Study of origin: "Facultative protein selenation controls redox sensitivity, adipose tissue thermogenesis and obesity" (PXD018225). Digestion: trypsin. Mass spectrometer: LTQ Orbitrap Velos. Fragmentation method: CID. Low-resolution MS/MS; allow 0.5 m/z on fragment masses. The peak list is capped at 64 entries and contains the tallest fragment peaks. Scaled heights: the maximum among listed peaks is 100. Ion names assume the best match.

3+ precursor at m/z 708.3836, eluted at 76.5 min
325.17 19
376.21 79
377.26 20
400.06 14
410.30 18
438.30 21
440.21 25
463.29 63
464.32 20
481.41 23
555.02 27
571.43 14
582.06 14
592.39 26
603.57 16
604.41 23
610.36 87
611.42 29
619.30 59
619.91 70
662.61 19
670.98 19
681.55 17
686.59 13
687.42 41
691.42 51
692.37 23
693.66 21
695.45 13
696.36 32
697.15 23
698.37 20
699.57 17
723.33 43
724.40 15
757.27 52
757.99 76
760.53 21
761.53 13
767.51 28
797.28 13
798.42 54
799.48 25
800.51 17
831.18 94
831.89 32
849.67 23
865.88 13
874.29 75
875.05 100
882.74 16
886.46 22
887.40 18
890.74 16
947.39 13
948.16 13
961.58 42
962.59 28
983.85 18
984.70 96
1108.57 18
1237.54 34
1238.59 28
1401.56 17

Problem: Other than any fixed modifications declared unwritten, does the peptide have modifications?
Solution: Affirmative: a TMT 6/10/11-plex tag on the N-terminus, oxidation on M12 and a TMT 6/10/11-plex tag on K14.

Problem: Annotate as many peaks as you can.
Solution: 376.21: y1 +K(tmt) | 463.29: y2 +S | 610.36: y3 +M(ox) | 723.33: y4 +I | 886.46: y5 +Y | 582.06: y7++ +FE | 798.42: b6 | 961.58: b7 +Y | 481.41: b7++ | 1108.57: b8 +F | 555.02: b8++ | 1237.54: b9 +E | 619.30: b9++ | 757.27: b11++ +YI | 831.18: b12++ +M(ox) | 874.29: b13++ +S | 760.53: y10-H2O++ | 377.26: y1 isotope | 464.32: y2 isotope | 611.42: y3 isotope | 724.40: y4 isotope | 799.48: b6 isotope | 962.59: b7 isotope | 1238.59: b9 isotope

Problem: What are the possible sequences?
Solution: (tmt)-ANGNLVYFEYIM(ox)SK(tmt), firm, 99%